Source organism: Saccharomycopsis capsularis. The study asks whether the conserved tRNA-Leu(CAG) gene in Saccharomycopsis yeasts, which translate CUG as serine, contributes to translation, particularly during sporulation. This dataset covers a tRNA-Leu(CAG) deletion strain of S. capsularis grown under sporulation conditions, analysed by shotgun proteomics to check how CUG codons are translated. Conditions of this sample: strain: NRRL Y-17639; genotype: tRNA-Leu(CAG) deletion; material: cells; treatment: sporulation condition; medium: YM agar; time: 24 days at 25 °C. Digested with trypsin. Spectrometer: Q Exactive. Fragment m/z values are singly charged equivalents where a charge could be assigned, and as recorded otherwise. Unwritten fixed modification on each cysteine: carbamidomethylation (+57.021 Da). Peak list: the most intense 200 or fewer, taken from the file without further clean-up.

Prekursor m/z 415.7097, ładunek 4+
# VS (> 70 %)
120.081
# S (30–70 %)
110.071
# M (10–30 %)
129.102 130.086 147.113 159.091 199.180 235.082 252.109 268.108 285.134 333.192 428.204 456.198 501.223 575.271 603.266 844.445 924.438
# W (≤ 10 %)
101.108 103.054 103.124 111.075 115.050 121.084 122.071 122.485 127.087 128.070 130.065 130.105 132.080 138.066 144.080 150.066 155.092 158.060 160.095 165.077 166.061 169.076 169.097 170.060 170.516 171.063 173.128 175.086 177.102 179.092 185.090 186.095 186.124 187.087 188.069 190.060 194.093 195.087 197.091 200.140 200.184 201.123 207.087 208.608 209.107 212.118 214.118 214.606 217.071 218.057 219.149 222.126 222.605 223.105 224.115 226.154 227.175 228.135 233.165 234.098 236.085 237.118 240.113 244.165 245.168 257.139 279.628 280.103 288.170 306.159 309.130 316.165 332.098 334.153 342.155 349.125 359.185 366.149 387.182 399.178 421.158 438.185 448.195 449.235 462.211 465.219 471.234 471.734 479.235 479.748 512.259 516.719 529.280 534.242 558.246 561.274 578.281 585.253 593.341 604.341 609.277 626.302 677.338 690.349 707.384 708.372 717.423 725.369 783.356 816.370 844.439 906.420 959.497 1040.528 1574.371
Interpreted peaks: 147.113 = y1 +K; 333.192 = y2 +W; 593.341 = y4 +LF; 707.384 = y5 +N; 844.445 = y6 +H; 479.748 = y7²⁺ +N; 529.280 = y8²⁺ +V; 285.134 = b2 +FH; 342.155 = b3 +G; 399.178 = b4 +G; 456.198 = b5 +G; 603.266 = b6 +F; 816.370 = b8 +VN; 534.242 = b10²⁺ +HN; 129.102 = y1-H2O; 130.086 = y1-NH3; 316.165 = y2-NH3; 471.234 = y7-NH3²⁺; 1040.528 = y8-NH3; 438.185 = b5-H2O; 585.253 = b6-H2O; 257.139 = a2; 428.204 = a5; 575.271 = a6; 115.050 = internal GG; 186.124 = internal VN-CO; 195.087 = internal HG; 200.140 = internal NL-CO; 214.118 = internal VN; 224.115 = internal NH-CO; 228.135 = internal NL; 252.109 = internal NH; 306.159 = internal FW-CO; 309.130 = internal HGGG; 334.153 = internal FW; 366.149 = internal NHN; 465.219 = internal VNHN; 479.235 = internal NHNL; 512.259 = internal HNLF; 101.108 = imm. K; 110.071 = imm. H; 120.081 = imm. F; 159.091 = imm. W; 111.075 = imm. H iso1; 121.084 = imm. F iso1; 130.105 = y1-H2O iso1; 160.095 = imm. W iso1; 471.734 = y7-NH3²⁺ iso1
Rank 1: FHGGGFVNHNLFWK [99%]
Mods: none
Formula: C81H106N22O17
Error: -0.6 ppm
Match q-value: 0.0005
From protein: Superoxide dismutase (DASC09_019920, A0AAV5QJ74)
Location: 97-110
Precursor neutral mass: 1658.810 Da